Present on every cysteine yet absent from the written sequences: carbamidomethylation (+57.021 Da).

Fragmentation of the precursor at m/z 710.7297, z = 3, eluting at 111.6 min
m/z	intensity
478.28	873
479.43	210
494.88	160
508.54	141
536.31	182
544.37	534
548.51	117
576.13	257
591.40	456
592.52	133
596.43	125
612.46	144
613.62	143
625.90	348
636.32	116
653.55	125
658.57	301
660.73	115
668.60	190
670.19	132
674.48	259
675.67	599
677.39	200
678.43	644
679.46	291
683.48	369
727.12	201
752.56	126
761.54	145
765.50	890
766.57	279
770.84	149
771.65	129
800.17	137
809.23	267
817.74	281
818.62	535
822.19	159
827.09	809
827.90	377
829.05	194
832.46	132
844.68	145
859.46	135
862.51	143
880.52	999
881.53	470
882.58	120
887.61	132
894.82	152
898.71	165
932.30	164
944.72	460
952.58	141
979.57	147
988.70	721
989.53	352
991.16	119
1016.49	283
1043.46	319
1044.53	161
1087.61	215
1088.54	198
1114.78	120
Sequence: NQVVHVPLEAYDSSLPLIK(+8)
Est. probability: 99%
Close rivals: nothing close
PTMs: a heavy SILAC label on K19; Formula: C91[13C]6H156N22[15N]2O29; Calculated mass: 2129.1612 Da; Intensity explained: 58%; Source protein: Serine/threonine-protein kinase MRCK beta (CDC42BPB, Q9Y5S2); Taxon: Homo sapiens; Order not shown by the fragments: N1-Q2, V3-V6, P7-E9, P16-I18
Identified fragments:
478.28	873	y4
479.43	210	y4+i
494.88	160	n/a
508.54	141	n/a
536.31	182	n/a
544.37	534	b10^2
548.51	117	n/a
576.13	257	n/a
591.40	456	y5
592.52	133	y5+i
596.43	125	n/a
612.46	144	n/a
613.62	143	n/a
625.90	348	b11^2
636.32	116	n/a
653.55	125	n/a
658.57	301	n/a
660.73	115	n/a
668.60	190	n/a
670.19	132	n/a
674.48	259	b12-H2O^2
675.67	599	n/a
677.39	200	b6
678.43	644	y6
679.46	291	y6+i
683.48	369	b12^2
727.12	201	n/a
752.56	126	n/a
761.54	145	n/a
765.50	890	y7
766.57	279	y7+i
770.84	149	b14^2
771.65	129	n/a
800.17	137	n/a
809.23	267	n/a
817.74	281	n/a
818.62	535	n/a
822.19	159	n/a
827.09	809	b15^2
827.90	377	n/a
829.05	194	n/a
832.46	132	n/a
844.68	145	n/a
859.46	135	a8
862.51	143	y8-H2O
880.52	999	y8
881.53	470	y8+i
882.58	120	n/a
887.61	132	n/a
894.82	152	n/a
898.71	165	n/a
932.30	164	n/a
944.72	460	y17^2
952.58	141	n/a
979.57	147	n/a
988.70	721	b18^2
989.53	352	n/a
991.16	119	n/a
1016.49	283	b9
1043.46	319	y9
1044.53	161	y9+i
1087.61	215	b10
1088.54	198	n/a
1114.78	120	n/a

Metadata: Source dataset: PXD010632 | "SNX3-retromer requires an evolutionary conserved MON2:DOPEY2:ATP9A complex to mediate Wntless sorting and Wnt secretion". Organism: Homo sapiens. Sample conditions: strain: RPE-1; material: cell lysate; extract: GFP nanotrap immunoprecipitation; silac channels: GFP (light), GFP-SNX3 (medium), GFP-SNX12 (heavy). Peptides were produced with trypsin as the protease. MS instrument: LTQ Orbitrap Velos | fragmentation: CID. Fragment m/z values are accurate only to about 0.5.